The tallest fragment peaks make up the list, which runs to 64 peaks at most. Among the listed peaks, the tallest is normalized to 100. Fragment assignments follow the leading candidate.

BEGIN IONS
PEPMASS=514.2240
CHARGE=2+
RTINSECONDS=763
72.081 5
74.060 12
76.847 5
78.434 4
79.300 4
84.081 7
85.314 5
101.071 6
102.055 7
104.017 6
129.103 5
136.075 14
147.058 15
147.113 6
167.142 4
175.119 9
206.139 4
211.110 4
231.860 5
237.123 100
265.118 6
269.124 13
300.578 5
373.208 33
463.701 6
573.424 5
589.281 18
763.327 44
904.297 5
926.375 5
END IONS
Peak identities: 147.113 y_1, 373.208 y_3, 589.281 y_5, 763.327 y_6, 463.701 y_7 2+, 265.118 b_2, 129.103 y_1-H2O, 74.060 a_1, 237.123 a_2, 84.081 immonium K-NH3, 102.055 immonium E, 136.075 immonium Y
Candidate peptides:
1) TYC[+71.0371]SEPEK [99%]
Molecular formula: C43H66N10O17S
Precursor mass error: +0.6 ppm
Share of listed intensity explained: 71%
Bond coverage: 5 of 7
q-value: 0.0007
Species: Bos taurus
Order not fixed by the main ion series: S4-E5, P6-E7

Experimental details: The material is from Bos taurus. The sample: strain: German Holstein; material: kidney cortex and medulla; medium: total mixed ration, 15% crude protein. The peptides result from digestion with trypsin. The instrument was Q Exactive HF.